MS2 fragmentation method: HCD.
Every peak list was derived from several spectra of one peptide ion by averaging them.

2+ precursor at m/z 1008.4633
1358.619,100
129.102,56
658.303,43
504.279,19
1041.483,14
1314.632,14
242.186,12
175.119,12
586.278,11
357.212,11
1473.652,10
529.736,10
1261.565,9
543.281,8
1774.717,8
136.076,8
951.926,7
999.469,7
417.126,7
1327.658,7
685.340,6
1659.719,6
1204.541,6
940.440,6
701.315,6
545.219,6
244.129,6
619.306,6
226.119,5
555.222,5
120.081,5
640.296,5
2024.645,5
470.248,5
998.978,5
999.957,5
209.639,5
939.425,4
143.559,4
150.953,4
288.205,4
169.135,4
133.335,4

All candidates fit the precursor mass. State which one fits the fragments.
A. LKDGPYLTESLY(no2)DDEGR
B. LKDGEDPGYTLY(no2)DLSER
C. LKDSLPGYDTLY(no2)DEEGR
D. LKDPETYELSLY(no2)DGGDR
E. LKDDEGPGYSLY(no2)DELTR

B, that is, LKDGEDPGYTLY(no2)DLSER. b and y ions matched: 6 for A, 16 for B, 6 for C, 6 for D and 11 for E.

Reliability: 0.99
Marked peaks:
- immonium Y, 136.076
- y1, 175.119
- b2, 242.186
- internal KD, 244.129
- b3, 357.212
- internal DGED, 417.126
- y4, 504.279
- b10-H2O^2, 529.736
- b5, 543.281
- b11-H2O^2, 586.278
- y5, 619.306
- b6-H2O, 640.296
- b6, 658.303
- y7, 940.440
- y16^2, 951.926
- precursor-H2O^2, 999.469
- precursor-NH3^2, 999.957
- y8, 1041.483
- y9, 1204.541
- y10, 1261.565
- y11, 1358.619
- y12, 1473.652
- y14, 1659.719
- y15, 1774.717